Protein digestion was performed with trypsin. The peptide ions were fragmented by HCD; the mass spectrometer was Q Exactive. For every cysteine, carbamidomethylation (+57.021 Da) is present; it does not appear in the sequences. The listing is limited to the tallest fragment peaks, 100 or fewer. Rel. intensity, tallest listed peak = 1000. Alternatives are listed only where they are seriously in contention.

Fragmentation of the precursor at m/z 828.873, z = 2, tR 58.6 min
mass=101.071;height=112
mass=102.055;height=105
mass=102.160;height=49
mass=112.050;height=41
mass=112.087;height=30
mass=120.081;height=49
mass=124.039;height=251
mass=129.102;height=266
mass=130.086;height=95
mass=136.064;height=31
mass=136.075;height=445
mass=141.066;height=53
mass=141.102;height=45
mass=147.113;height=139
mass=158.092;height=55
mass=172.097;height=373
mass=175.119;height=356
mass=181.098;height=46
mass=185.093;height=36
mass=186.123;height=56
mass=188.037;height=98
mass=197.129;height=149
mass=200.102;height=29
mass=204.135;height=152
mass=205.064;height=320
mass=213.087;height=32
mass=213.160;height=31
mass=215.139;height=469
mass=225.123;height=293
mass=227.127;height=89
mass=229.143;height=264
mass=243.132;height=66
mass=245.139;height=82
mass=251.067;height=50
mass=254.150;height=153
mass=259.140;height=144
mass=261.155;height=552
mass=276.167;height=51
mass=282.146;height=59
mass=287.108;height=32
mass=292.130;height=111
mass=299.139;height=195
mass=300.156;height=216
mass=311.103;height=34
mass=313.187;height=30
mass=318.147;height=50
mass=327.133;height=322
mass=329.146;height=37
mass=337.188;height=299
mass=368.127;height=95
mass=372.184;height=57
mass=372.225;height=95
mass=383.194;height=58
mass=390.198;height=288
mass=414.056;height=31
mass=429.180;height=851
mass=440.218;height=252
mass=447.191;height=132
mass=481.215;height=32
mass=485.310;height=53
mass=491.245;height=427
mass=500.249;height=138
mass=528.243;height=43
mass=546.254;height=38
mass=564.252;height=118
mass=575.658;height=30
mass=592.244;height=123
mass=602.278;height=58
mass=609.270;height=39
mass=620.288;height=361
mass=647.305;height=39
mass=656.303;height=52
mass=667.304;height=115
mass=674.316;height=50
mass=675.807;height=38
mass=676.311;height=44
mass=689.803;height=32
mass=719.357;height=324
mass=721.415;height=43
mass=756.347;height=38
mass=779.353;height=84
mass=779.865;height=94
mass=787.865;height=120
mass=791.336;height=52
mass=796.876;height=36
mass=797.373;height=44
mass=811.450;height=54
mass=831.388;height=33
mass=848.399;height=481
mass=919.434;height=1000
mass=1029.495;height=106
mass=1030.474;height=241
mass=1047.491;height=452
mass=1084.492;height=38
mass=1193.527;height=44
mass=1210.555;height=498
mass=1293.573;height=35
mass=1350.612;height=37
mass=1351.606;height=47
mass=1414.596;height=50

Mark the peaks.
147.113: y(1)
204.135: y(2)
261.155: y(3)
390.198: y(4)
491.245: y(5)
620.288: y(6)
719.357: y(7)
848.399: y(8)
919.434: y(9)
1047.491: y(10)
1210.555: y(11)
1414.596: y(13)
243.132: b(2)
300.156: b(3)
447.191: b(4)
129.102: y(1)-H2O
130.086: y(1)-NH3
186.123: y(2)-H2O
372.184: y(4)-H2O
602.278: y(6)-H2O
1029.495: y(10)-H2O
1030.474: y(10)-NH3
1193.527: y(11)-NH3
1350.612: y(13)-CH4SO
225.123: b(2)-H2O
282.146: b(3)-H2O
383.194: b(4)-CH4SO
429.180: b(4)-H2O
546.254: b(5)-CH4SO
592.244: b(5)-H2O
674.316: b(6)-CH4SO
791.336: b(7)-H2O
102.055: a(1)
215.139: a(2)
796.876: p-CH4SO++
200.102: int QA
205.064: int GM[Oxidation]
292.130: int YQ
311.103: int M[Oxidation]Y
318.147: int LGM[Oxidation]
329.146: int QAE
368.127: int GM[Oxidation]Y
101.071: imm. Q
136.075: imm. Y
797.373: p-CH4SO++ M+1
1351.606: y(13)-CH4SO M+1

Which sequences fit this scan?
1. ELGM[Oxidation]YQAEVETEGGK, 99%

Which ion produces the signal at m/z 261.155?
m/z 261.155, ion y(3), the last 3 residues (GGK), charge 1+.

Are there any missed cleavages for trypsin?
Missed sites: 0.

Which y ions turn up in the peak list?
y1, y2, y3, y4, y5, y6, y7, y8, y9, y10, y11 and y13.